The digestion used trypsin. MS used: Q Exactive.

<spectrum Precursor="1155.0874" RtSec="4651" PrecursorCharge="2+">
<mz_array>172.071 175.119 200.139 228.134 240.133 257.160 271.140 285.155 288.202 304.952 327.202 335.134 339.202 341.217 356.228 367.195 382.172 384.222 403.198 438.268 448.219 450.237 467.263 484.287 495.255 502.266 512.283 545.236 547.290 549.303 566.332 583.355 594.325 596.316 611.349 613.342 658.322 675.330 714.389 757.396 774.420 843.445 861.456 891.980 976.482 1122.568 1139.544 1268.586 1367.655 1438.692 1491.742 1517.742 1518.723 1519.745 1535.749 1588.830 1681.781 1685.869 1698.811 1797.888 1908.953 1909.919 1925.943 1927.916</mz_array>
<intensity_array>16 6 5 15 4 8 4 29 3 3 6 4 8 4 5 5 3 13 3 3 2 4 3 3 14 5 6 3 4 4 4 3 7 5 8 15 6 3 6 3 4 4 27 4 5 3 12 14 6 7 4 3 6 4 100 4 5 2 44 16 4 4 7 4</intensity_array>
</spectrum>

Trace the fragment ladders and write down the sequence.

Neutral mass 2308.160 Da (precursor m/z 1155.0874, 2+).

With water plus a proton (19.018) as the starting point, the y ladder from the C-terminus reads:
y1 175.119: +156.101 = R
y2 288.202: +113.083 = L/I
y? 613.342: +325.140 = an unassigned stretch
y? 714.389: +101.047 = T
y? 861.456: +147.067 = F
y? 976.482: +115.026 = D
y? 1139.544: +163.062 = Y
y? 1268.586: +129.042 = E
y? 1367.655: +99.069 = V
y? 1438.692: +71.037 = A
y? 1535.749: +97.057 = P
y? 1698.811: +163.062 = Y
y? 1797.888: +99.077 = V
y? 1925.943: +128.055 = Q
From the last y ion to the whole peptide (MH+): 383.22 = an unassigned stretch

The b series is read from the N-terminus and starts from a proton (1.007):
b2 172.071: +171.064 = a mass that would fit G + N
b3 285.155: +113.084 = L/I
b4 384.222: +99.067 = V
b5 512.283: +128.061 = Q
b6 611.349: +99.066 = V
b7 774.420: +163.071 = Y

From these steps alone: <171.064>LVQVYPAVEYDFT<325.140>LR. I and L are not distinguished.

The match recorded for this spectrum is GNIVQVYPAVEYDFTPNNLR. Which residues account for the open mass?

The gap of 171.064 is GN, calculated 171.064.
The gap of 325.140 is PNN, calculated 325.139.
Calculated mass 2308.149 Da; observed 2308.160 Da.

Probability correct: 99%
Assigned peaks:
mz,ion
172.07,b2
175.12,y1
200.14,int(NI-CO)
228.13,int(NI)
257.16,a3
285.16,b3
288.20,y2
327.20,int(NIV)
341.22,int(IVQ)
356.23,a4
367.20,b4-NH3
384.22,b4
484.29,a5
495.26,b5-NH3
512.28,b5
583.36,a6
594.33,b6-NH3
596.32,y5-NH3
611.35,b6
613.34,y5
675.33,y11-H2O²⁺
714.39,y6
774.42,b7
843.45,y7-H2O
861.46,y7
976.48,y8
1139.54,y9
1268.59,y10
1367.66,y11
1438.69,y12
1517.74,y13-H2O
1518.72,y13-NH3
1535.75,y13
1681.78,y14-NH3
1698.81,y14
1797.89,y15
1925.94,y16